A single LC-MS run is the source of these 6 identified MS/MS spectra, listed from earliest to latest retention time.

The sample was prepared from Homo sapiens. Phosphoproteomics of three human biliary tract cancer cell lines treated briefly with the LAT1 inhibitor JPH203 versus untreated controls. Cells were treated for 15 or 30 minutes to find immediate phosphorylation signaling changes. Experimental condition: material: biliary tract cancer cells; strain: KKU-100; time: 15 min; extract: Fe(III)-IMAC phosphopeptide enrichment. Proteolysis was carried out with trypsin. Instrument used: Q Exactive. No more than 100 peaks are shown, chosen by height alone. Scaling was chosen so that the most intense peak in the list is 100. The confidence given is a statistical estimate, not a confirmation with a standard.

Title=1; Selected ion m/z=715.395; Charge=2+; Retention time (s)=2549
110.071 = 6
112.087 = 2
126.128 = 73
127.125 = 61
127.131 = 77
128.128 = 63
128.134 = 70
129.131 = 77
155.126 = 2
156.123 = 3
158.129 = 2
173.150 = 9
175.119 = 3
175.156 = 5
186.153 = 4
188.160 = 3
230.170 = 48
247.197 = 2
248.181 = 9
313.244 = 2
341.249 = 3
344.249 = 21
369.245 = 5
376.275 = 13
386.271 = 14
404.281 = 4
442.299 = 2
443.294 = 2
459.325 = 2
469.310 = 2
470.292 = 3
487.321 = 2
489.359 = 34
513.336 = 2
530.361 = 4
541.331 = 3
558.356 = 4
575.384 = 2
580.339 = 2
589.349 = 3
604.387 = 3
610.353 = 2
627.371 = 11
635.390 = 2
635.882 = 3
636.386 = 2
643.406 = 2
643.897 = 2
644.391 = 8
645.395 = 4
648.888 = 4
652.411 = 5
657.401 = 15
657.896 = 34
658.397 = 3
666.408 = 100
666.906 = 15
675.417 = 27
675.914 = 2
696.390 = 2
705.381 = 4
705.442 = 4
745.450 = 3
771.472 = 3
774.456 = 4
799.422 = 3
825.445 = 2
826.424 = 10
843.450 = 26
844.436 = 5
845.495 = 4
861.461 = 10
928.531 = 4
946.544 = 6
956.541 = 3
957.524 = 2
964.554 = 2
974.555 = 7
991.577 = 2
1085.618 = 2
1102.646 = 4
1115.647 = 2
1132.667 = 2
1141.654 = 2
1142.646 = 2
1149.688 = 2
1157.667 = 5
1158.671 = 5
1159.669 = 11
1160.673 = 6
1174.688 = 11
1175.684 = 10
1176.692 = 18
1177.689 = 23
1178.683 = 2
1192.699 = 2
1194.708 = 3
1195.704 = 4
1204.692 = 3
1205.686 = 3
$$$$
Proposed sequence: [+229.1629]-RTAS[+79.9663]TDLK[+229.1629]
Reliability: 90%
Other possibilities: [+229.1629]-RTAST[+79.9663]DLK[+229.1629] (5%)
The site of the modification is ambiguous.
Interpreted peaks (top candidate): 112.087 imm. R-NH3, 126.128 tag reporter, 127.125 tag reporter, 127.131 tag reporter, 128.128 tag reporter, 128.134 tag reporter, 129.131 tag reporter, 230.170 cleaved tag, 376.275 y1, 386.271 b1, 459.325 a2, 469.310 b2-H2O, 470.292 b2-NH3, 487.321 b2, 489.359 y2, 530.361 a3, 541.331 b3-NH3, 558.356 b3, 604.387 y3, 627.371 b4-H3PO4, 666.408 prec-H3PO4++, 666.906 prec-H3PO4++ isotope, 774.456 y5-H3PO4, 843.450 b6-H3PO4, 845.495 y6-H3PO4, 946.544 y7-H3PO4, 956.541 b7-H3PO4

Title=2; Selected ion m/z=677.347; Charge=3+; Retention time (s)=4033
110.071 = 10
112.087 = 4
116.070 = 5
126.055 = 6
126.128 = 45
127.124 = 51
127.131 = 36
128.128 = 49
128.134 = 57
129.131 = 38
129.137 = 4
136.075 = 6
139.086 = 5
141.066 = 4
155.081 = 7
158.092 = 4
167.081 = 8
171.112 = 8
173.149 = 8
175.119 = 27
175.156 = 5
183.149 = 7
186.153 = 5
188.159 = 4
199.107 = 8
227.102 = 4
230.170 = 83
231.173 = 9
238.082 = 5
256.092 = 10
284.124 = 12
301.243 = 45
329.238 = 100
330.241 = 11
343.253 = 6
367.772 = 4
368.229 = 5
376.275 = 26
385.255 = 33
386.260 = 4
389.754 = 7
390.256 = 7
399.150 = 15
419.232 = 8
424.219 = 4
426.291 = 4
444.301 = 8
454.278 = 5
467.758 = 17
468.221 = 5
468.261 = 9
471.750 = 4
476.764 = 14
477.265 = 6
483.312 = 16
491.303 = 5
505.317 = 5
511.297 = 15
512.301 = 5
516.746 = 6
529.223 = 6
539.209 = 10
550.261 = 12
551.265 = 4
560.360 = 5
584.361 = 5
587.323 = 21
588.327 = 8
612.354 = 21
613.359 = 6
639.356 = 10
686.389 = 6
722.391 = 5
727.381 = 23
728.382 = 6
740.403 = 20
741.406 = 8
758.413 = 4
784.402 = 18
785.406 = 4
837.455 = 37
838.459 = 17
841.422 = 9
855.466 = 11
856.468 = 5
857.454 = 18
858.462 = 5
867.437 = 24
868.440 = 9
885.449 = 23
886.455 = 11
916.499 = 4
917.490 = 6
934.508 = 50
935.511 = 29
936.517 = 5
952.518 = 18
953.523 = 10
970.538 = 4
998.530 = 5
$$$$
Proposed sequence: [+229.1629]-VPGEDGTLPPTQGS[+79.9663]PLR
Reliability: 90%
Interpreted peaks: 112.087 imm. R-NH3, 126.128 tag reporter, 127.124 tag reporter, 127.131 tag reporter, 128.128 tag reporter, 128.134 tag reporter, 129.131 tag reporter, 129.137 tag reporter, 155.081 int. PG, 158.092 y1-NH3, 171.112 int. PT-CO, 175.119 y1, 199.107 int. PT, 230.170 cleaved tag, 231.173 cleaved tag isotope, 284.124 int. PGE, 301.243 a1, 329.238 b1, 330.241 b1 isotope, 368.229 y3-NH3, 385.255 y3, 386.260 y3 isotope, 399.150 int. PGED, 419.232 y8-H3PO4++, 424.219 int. PPTQ, 426.291 b2, 454.278 y4-H3PO4, 467.758 y9-H3PO4++, 468.221 y8++, 468.261 y9-H3PO4++ isotope, 483.312 b3, 511.297 y5-H3PO4, 512.301 y5-H3PO4 isotope, 516.746 y9++, 584.361 a4, 612.354 b4, 613.359 b4 isotope, 639.356 y6-H3PO4, 727.381 b5, 728.382 b5 isotope, 740.403 y7-H3PO4, 741.406 y7-H3PO4 isotope, 784.402 b6, 785.406 b6 isotope, 837.455 y8-H3PO4, 838.459 y8-H3PO4 isotope, 857.454 a7, 858.462 a7 isotope, 867.437 b7-H2O, 868.440 b7-H2O isotope, 885.449 b7, 886.455 b7 isotope, 934.508 y9-H3PO4, 935.511 y9-H3PO4 isotope, 936.517 y9-H3PO4 2nd isotope, 970.538 a8, 998.530 b8

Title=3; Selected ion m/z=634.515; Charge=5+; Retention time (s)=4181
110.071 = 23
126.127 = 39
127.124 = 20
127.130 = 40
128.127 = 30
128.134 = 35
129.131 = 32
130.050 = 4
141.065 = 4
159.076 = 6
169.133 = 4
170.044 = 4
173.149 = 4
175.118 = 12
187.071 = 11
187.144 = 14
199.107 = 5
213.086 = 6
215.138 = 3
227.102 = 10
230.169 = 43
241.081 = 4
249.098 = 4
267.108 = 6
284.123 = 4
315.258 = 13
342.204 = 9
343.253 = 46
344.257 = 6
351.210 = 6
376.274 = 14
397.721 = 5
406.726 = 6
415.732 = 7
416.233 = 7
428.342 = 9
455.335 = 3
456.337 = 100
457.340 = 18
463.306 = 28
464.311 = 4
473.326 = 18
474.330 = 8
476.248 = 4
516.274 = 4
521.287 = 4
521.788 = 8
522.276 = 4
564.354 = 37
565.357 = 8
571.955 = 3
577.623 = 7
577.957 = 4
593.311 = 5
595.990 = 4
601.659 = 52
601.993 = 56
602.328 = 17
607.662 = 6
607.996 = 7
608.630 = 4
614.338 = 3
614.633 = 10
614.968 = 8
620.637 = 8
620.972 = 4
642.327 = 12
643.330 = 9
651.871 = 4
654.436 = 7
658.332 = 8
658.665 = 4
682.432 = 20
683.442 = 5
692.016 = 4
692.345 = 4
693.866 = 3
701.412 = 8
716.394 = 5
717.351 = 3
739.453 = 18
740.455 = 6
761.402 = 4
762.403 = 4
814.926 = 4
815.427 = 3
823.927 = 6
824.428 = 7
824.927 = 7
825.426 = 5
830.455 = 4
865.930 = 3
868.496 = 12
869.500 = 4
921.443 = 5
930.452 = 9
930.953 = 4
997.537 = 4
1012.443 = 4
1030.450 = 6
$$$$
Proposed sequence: [+229.1629]-LLPEGEETLES[+79.9663]DDEK[+229.1629]DEHTSK[+229.1629]
Reliability: 95%
Interpreted peaks: 110.071 imm. H, 126.127 tag reporter, 127.124 tag reporter, 127.130 tag reporter, 128.127 tag reporter, 128.134 tag reporter, 129.131 tag reporter, 159.076 int. EG-CO, 187.071 int. EG, 187.144 int. TL-CO, 199.107 int. PE-CO, 215.138 int. TL, 227.102 int. PE, 230.169 cleaved tag, 249.098 int. EH-H2O, 267.108 int. EH, 284.123 int. PEG, 315.258 a1, 342.204 y4-H2O++, 343.253 b1, 344.257 b1 isotope, 351.210 y4++, 376.274 y1, 406.726 y5-H2O++, 415.732 y5++, 428.342 a2, 456.337 b2, 457.340 b2 isotope, 463.306 y2, 464.311 y2 isotope, 516.274 y9+++, 564.354 y3, 565.357 y3 isotope, 602.328 int. DEK[+229.1629], 651.871 y7++, 654.436 a4, 682.432 b4, 701.412 y4, 716.394 y8++, 739.453 b5, 740.455 b5 isotope, 830.455 y5, 865.930 y11-H3PO4++, 868.496 b6, 869.500 b6 isotope, 930.452 y12-H3PO4++, 930.953 y12-H3PO4++ isotope, 997.537 b7

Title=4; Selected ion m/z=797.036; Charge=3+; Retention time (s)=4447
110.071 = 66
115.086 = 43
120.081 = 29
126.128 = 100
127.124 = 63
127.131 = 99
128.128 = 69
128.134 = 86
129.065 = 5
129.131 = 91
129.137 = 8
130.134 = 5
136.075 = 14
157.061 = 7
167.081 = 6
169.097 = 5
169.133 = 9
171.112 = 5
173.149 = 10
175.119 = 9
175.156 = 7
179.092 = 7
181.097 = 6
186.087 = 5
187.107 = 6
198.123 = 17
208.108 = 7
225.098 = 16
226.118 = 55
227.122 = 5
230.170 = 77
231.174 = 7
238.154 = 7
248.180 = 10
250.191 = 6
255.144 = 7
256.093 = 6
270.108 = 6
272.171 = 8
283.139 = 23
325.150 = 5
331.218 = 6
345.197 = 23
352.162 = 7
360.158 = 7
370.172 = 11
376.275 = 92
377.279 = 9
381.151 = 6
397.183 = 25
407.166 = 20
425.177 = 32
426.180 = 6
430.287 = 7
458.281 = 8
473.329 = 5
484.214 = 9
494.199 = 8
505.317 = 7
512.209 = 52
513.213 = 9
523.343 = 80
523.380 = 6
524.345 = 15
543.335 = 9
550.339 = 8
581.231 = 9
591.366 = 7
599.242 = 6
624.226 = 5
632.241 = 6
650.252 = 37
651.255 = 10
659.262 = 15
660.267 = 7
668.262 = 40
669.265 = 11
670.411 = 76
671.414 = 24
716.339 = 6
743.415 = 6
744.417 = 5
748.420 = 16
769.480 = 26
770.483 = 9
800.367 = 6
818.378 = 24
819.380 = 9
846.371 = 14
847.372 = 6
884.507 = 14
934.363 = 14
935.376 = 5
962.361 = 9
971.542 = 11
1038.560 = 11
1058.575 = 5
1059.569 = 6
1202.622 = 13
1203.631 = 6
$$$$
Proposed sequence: [+42.0106]-ASSHSSS[+79.9663]PVPQGSSSDVFFK[+229.1629]
Reliability: 98%
Interpreted peaks: 110.071 imm. H, 120.081 imm. F, 126.128 tag reporter, 127.124 tag reporter, 127.131 tag reporter, 128.128 tag reporter, 128.134 tag reporter, 129.131 tag reporter, 129.137 tag reporter, 130.134 tag reporter, 186.087 int. QG, 198.123 int. PQ-CO, 225.098 int. SH, 226.118 int. PQ, 227.122 int. PQ isotope, 230.170 cleaved tag, 231.174 cleaved tag isotope, 270.108 b3-H2O, 283.139 int. PQG, 370.172 int. PQGS, 376.275 y1, 377.279 y1 isotope, 397.183 a4, 407.166 b4-H2O, 425.177 b4, 426.180 b4 isotope, 484.214 a5, 494.199 b5-H2O, 512.209 b5, 513.213 b5 isotope, 523.343 y2, 524.345 y2 isotope, 581.231 b6-H2O, 599.242 b6, 668.262 b7-H3PO4, 669.265 b7-H3PO4 isotope, 670.411 y3, 671.414 y3 isotope, 769.480 y4, 770.483 y4 isotope, 884.507 y5, 934.363 a9, 962.361 b9, 971.542 y6, 1058.575 y7, 1059.569 y7 isotope, 1202.622 y9, 1203.631 y9 isotope

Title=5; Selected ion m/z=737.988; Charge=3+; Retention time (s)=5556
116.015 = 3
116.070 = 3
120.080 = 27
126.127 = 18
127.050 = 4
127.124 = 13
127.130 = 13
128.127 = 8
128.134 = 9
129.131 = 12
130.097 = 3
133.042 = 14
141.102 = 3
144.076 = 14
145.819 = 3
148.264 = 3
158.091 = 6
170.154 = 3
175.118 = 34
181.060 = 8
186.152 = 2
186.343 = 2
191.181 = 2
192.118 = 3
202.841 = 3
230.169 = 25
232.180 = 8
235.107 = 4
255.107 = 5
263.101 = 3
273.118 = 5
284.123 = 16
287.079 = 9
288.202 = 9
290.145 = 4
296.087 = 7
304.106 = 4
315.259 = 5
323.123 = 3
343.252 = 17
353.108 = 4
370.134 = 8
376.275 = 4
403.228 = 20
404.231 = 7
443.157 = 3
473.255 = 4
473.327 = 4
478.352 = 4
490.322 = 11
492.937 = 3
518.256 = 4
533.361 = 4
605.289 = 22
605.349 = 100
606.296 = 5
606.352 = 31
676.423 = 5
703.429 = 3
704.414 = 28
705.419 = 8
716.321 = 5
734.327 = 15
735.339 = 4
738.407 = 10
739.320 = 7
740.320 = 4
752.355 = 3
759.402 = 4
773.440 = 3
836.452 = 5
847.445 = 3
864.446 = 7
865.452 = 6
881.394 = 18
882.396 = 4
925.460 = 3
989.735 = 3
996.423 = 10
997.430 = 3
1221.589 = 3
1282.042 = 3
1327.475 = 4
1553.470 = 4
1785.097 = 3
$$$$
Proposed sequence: [+229.1629]-LFDVC[+57.0215]GS[+79.9663]QDFESDLDR
Reliability: 99%
Interpreted peaks: 120.080 imm. F, 126.127 tag reporter, 127.124 tag reporter, 127.130 tag reporter, 128.127 tag reporter, 128.134 tag reporter, 129.131 tag reporter, 133.042 imm. C(cam), 158.091 y1-NH3, 175.118 y1, 230.169 cleaved tag, 235.107 int. FD-CO, 263.101 int. FD, 273.118 y2-NH3, 290.145 y2, 315.259 a1, 343.252 b1, 403.228 y3, 404.231 y3 isotope, 490.322 b2, 518.256 y4, 605.289 y5, 605.349 b3, 606.296 y5 isotope, 606.352 b3 isotope, 676.423 a4, 704.414 b4, 705.419 b4 isotope, 716.321 y6-H2O, 734.327 y6, 836.452 a5, 864.446 b5, 865.452 b5 isotope, 881.394 y7, 882.396 y7 isotope, 996.423 y8, 997.430 y8 isotope

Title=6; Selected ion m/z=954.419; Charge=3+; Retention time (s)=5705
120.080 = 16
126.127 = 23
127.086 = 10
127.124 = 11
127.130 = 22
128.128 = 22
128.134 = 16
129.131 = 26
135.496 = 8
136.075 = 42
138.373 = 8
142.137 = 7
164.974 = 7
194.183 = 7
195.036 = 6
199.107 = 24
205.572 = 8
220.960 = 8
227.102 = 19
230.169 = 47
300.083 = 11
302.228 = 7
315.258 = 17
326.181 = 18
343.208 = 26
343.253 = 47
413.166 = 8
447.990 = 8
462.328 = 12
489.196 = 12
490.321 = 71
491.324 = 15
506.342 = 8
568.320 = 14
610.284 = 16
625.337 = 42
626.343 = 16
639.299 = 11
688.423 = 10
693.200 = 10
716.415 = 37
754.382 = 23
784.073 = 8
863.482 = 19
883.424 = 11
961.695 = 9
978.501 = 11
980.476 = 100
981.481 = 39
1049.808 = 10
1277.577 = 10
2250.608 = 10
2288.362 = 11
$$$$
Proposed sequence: [+229.1629]-LFPEFDDS[+79.9663]DYDEVPEEGPGAPAR
Reliability: 90%
Other possibilities: [+229.1629]-LFPEFDDSDY[+79.9663]DEVPEEGPGAPAR (10%)
The site of the modification is ambiguous.
Interpreted peaks (top candidate): 120.080 imm. F, 126.127 tag reporter, 127.124 tag reporter, 127.130 tag reporter, 128.128 tag reporter, 128.134 tag reporter, 129.131 tag reporter, 136.075 imm. Y, 199.107 int. PE-CO, 227.102 int. PE, 230.169 cleaved tag, 315.258 a1, 326.181 y3-NH3, 343.208 y3, 343.253 b1, 413.166 int. PEEG, 462.328 a2, 489.196 int. PEFD, 490.321 b2, 491.324 b2 isotope, 568.320 y6, 625.337 y7, 626.343 y7 isotope, 688.423 a4, 716.415 b4, 754.382 y8, 863.482 b5, 883.424 y9, 978.501 b6, 980.476 y10, 981.481 y10 isotope, 1277.577 b9-H3PO4